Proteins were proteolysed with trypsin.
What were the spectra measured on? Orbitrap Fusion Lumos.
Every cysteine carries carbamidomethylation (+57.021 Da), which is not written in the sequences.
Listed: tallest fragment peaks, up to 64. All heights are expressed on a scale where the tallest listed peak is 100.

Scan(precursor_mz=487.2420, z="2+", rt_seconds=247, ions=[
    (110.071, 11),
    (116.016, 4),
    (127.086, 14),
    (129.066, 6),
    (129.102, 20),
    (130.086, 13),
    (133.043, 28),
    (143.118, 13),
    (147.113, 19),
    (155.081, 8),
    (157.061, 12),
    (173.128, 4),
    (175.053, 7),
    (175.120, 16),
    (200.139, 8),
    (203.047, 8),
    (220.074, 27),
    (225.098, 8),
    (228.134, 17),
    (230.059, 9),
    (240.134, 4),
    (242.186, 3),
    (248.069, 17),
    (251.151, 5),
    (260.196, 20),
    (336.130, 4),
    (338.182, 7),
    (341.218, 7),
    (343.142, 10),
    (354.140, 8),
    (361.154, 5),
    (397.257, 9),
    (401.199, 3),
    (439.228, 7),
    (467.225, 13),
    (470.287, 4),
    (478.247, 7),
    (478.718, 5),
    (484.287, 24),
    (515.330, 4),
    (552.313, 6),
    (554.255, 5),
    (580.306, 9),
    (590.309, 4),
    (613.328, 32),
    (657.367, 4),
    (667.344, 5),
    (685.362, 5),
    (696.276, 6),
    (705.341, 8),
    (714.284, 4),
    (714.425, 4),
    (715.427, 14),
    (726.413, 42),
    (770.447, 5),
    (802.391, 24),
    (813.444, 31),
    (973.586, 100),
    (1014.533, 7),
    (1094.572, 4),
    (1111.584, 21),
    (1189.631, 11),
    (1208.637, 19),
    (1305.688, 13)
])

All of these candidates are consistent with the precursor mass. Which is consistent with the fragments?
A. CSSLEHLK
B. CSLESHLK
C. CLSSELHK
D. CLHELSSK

B. Matched b and y fragment ions: 7 for A, 10 for B, 5 for C and 2 for D.

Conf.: 99%
Fragment ions:
110.071 → Imm-H
129.102 → y_1-H2O
130.086 → y_1-NH3
133.043 → a_1
147.113 → y_1
220.074 → a_2
230.059 → b_2-H2O
242.186 → y_2-H2O
248.069 → b_2
260.196 → y_2
336.130 → int. ESH-H2O
338.182 → int. SHL
343.142 → b_3-H2O
354.140 → int. ESH
361.154 → b_3
397.257 → y_3
467.225 → int. LESH
484.287 → y_4
613.328 → y_5
696.276 → b_6-H2O
714.284 → b_6
726.413 → y_6
813.444 → y_7